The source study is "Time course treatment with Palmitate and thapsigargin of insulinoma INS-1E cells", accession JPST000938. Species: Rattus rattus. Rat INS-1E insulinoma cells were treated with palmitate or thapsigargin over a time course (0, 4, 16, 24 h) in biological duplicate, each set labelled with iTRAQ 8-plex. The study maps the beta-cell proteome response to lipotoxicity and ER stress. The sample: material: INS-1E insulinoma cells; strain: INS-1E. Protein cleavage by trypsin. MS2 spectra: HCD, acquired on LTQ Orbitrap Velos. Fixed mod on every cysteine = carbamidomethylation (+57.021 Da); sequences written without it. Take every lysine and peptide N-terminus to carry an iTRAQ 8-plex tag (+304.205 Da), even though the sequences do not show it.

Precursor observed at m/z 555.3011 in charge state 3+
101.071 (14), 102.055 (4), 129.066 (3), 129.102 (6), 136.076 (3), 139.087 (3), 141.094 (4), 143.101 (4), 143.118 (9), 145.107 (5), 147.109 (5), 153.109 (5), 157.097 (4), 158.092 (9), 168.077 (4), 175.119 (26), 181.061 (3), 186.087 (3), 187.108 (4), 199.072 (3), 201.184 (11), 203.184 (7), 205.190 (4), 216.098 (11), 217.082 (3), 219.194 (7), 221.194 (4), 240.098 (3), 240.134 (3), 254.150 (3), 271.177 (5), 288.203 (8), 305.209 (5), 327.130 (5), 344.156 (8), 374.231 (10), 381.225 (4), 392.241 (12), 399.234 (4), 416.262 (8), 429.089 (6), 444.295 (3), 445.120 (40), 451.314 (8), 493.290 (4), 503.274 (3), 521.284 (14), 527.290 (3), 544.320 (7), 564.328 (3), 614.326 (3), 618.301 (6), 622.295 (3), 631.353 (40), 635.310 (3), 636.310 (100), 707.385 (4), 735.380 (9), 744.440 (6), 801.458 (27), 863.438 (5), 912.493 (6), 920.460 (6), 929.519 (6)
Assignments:
y(1)	175.119
y(2)	288.203
y(3)	416.262
y(4)	544.320
y(5)	631.353
y(6)	744.440
y(7)	801.458
y(8)	929.519
b(1)	392.241
b(2)	521.284
b(3)	636.310
b(4)	735.380
b(5)	863.438
b(6)	920.460
y(1)-NH3	158.092
y(2)-NH3	271.177
y(3)-NH3	399.234
y(4)-NH3	527.290
y(5)-NH3	614.326
y(8)-NH3	912.493
b(2)-H2O	503.274
b(3)-H2O	618.301
a(2)	493.290
a(4)	707.385
internal-QG	186.087
internal-SQ	216.098
internal-SQQ	344.156
imm Q	101.071
imm E	102.055
whole tag	305.209
Peptide call: SEDVQGISQQIR
Probability correct: 99%
PTMs: only the fixed ones; Formula: C62[13C]7H118N21[15N]O25; Calculated monoisotopic mass: 1662.8844 Da; Error: -1.7 ppm; Cleavages seen: 11 of 11; Protein match: Poly [ADP-ribose] polymerase (Parp14, F1LZ05)